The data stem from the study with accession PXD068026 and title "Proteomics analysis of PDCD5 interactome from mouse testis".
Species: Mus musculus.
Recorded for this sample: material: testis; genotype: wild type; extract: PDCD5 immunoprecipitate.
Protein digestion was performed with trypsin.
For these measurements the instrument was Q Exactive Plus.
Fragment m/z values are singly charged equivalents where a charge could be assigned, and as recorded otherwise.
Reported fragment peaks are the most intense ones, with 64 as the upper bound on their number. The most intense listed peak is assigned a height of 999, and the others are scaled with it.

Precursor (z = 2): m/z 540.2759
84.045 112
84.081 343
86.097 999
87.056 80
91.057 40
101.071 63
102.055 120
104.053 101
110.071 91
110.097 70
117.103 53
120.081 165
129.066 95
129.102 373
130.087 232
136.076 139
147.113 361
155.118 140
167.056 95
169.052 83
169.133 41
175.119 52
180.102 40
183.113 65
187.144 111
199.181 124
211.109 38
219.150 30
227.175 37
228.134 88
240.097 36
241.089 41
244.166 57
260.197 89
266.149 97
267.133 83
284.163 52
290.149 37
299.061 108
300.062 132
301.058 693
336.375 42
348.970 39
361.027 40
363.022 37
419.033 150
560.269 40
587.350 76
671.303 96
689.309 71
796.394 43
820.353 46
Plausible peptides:
- (+26)-EKFEEMIK, 80%
Observed mass: 1078.537 Da
Peak annotations: {"E-H2O immonium": 84.045, "K-NH3 immonium": 84.081, "L/I immonium": 86.097, "E immonium": 102.055, "M immonium": 104.053, "F immonium": 120.081, "y1-H2O": 129.102, "y1-NH3": 130.087, "y1": 147.113, "y2": 260.197, "b2-H2O": 266.149, "b2-NH3": 267.133, "b2": 284.163, "b4": 560.269, "b5-H2O": 671.303, "b5": 689.309, "y6": 796.394, "b6": 820.353}